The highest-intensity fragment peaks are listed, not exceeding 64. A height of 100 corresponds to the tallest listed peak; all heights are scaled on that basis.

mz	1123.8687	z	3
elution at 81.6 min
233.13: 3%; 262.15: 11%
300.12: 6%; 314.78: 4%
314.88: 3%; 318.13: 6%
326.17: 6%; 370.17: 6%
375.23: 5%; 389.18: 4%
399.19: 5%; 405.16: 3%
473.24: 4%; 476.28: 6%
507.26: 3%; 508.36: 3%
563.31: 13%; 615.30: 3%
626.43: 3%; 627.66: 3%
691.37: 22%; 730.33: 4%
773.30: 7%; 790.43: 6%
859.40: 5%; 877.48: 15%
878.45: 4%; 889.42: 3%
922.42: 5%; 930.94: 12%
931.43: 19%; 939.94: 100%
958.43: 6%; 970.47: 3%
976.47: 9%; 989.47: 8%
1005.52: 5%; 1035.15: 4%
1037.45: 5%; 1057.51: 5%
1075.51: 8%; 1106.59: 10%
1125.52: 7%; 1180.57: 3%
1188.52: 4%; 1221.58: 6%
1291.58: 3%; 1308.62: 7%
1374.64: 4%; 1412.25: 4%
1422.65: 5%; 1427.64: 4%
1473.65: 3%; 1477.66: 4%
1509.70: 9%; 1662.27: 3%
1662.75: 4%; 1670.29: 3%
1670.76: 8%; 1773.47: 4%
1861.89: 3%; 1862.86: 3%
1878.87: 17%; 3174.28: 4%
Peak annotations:
y2 +SR	262.15
y3 +I	375.23
y4 +T	476.28
y5 +S	563.31
y6 +Q	691.37
y7 +V	790.43
y8 +S	877.48
y9 +Q	1005.52
y10 +T	1106.59
y11 +D	1221.58
y12 +S	1308.62
y13 +N	1422.65
y14 +S	1509.70
y18	1878.87
y18++	939.94
y19++ +V	989.47
b3 +STE	318.13
b4 +S	405.16
b6 +PI	615.30
b7 +D	730.33
b9 +FV	976.47
b10 +V	1075.51
y18-NH3	1861.89
y18-H2O++	930.94
y18-NH3++	931.43
b3-H2O	300.12
b8-H2O	859.40
b10-H2O	1057.51
b13-H2O	1374.64
internal PID	326.17
internal PGSQ	370.17
internal PIDF	473.24
Rank 1: STESPIDFVVTDTVPGSQSNSDTQSVQSTISR
Confidence: near certain
Mods: none | Monoisotopic mass: 3368.5856 Da | Error: -0.4 ppm | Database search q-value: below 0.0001 | Measured neutral mass: 3368.584 Da

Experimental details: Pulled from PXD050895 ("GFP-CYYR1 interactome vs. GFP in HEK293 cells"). In terms of species, the sample is from Homo sapiens. GFP-Trap pull-down from transfected HEK293 lysates, on-bead trypsin/LysC digestion, C18 StageTip desalting; nanoLC (50 cm C18, 91 min gradient) on Q Exactive HF-X, data-dependent top-20 HCD, label-free quantification. Sample details: strain: HEK293; material: cell lysate; extract: GFP-Trap affinity pull-down. Enzyme used for proteolysis: trypsin. MS2 spectra: HCD, acquired on Q Exactive HF-X.